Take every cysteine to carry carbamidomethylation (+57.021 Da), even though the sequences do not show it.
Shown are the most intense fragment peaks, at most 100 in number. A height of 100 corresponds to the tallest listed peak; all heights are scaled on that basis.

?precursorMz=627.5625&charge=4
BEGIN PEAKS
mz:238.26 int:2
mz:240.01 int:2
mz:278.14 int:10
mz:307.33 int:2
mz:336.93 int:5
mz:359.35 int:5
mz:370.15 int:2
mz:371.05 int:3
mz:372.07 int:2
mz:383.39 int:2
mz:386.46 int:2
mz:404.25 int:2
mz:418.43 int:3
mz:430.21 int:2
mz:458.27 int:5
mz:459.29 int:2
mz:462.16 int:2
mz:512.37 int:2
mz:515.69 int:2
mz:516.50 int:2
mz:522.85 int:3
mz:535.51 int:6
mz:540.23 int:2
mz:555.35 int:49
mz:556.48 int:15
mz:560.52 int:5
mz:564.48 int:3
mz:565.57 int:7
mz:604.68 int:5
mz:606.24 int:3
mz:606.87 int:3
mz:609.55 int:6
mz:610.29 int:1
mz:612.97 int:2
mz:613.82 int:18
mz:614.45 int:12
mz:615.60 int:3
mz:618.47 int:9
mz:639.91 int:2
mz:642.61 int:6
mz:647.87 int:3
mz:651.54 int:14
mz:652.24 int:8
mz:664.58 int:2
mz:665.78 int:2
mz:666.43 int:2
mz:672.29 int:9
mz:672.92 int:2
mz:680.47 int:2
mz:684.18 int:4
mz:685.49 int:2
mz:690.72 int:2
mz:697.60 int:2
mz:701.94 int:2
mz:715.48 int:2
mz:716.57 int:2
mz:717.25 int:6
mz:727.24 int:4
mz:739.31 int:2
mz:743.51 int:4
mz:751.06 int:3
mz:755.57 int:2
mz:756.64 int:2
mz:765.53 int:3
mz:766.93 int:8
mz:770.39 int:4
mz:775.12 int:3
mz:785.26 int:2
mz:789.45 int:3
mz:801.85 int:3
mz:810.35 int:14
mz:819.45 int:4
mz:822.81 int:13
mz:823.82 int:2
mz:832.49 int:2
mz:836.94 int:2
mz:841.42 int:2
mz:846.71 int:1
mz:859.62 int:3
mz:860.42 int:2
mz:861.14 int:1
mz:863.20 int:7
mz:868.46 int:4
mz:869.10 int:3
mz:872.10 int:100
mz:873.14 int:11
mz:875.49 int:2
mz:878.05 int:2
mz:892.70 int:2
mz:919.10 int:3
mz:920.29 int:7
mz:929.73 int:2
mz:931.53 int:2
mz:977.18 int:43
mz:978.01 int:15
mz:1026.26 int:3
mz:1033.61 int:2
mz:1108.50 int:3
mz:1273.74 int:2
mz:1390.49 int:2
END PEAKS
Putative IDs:
1. AAGPASGGATAS[+79.9663]TDEHAPLPLPVLAR (doubtful)
2. AAGPASGGAT[+79.9663]ASTDEHAPLPLPVLAR (doubtful)
3. AAGPASGGATAST[+79.9663]DEHAPLPLPVLAR (doubtful)
4. AAGPAS[+79.9663]GGATASTDEHAPLPLPVLAR (doubtful)
The peaks do not settle the modification site.
Precursor neutral mass: 2506.221 Da
Assignments (best match): {"278.14": "y5(2+)", "359.35": "y3", "458.27": "y4", "555.35": "y5", "556.48": "y5 13C", "613.82": "b15-H3PO4(2+)", "765.53": "y7", "766.93": "b17(2+)", "822.81": "b19-H3PO4(2+)", "872.10": "b19(2+)", "977.18": "b21(2+)", "1026.26": "b23-H3PO4(2+)"}

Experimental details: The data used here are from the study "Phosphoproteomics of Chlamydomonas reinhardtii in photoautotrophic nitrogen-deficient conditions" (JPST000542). Sample details: organism: Chlamydomonas reinhardtii; material: cells; genotype: wild type; medium: photoautotrophic, nitrogen-deficient, air with 5% CO2. Proteins were cut into peptides with trypsin. Mass spectrometer: LTQ Orbitrap. MS2 resolution: low (0.5 m/z tolerance).